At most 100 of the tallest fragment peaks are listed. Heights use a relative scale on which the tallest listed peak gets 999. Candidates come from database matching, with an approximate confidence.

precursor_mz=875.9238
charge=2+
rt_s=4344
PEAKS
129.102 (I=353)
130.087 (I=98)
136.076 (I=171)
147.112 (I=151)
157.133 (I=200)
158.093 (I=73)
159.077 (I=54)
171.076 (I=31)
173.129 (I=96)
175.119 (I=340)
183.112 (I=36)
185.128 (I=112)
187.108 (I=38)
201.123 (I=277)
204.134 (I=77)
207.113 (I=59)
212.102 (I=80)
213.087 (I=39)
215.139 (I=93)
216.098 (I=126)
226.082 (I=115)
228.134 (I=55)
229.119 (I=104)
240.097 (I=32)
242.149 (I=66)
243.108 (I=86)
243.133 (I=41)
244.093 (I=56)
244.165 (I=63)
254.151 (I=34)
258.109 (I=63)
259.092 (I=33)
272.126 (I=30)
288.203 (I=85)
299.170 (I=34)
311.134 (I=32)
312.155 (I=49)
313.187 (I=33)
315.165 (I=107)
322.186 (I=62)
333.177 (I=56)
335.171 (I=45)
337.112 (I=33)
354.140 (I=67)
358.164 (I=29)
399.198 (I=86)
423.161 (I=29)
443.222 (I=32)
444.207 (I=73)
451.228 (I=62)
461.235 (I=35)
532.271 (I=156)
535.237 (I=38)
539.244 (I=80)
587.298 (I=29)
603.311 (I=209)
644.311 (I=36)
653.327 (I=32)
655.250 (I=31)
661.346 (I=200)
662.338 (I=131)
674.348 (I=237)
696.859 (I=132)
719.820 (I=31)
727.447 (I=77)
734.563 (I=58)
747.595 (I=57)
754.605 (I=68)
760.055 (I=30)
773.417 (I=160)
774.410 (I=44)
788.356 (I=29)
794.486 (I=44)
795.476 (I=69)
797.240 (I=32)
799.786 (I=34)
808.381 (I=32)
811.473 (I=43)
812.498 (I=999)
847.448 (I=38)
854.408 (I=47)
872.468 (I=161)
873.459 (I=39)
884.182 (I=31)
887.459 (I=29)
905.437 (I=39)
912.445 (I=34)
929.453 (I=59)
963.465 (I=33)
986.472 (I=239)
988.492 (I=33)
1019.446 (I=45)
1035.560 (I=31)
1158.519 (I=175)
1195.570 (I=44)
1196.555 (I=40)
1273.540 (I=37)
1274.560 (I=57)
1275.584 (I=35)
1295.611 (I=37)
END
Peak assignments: y1 at 147.112 | y2 at 204.134 | y3 at 333.177 | y4 at 461.235 | y5 at 532.271 | y6 at 603.311 | y7 at 674.348 | y8 at 773.417 | y9 at 872.468 | y10 at 1035.560 | y11 at 1195.570 | b2 at 185.128 | y1-H2O at 129.102 | y1-NH3 at 130.087 | y2-NH3 at 187.108 | y3-H2O at 315.165 | y4-H2O at 443.222 | y4-NH3 at 444.207 | y12-H2O++ at 653.327 | b5-NH3 at 539.244 | a2 at 157.133 | int. VAA at 242.149 | int. VAAA at 313.187 | immonium Y at 136.076
Best candidate: AIENQC[Carbamidomethyl]YVVAAAQEGK
Conf.: confident, 99%
Modifications: carbamidomethylation on C6
Explained intensity: 31%
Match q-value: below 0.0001
Neutral mass: 1749.833 Da
Order not fixed by the main ion series: A1-I2, E3-Q5

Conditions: The material is from Schistosoma mansoni. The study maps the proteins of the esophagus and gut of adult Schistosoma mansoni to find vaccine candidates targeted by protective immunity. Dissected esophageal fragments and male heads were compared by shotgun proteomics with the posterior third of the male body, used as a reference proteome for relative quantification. Experimental condition: material: male posterior third (back end); time: adult, 45 days after mouse infection; sex: male. Digested with trypsin.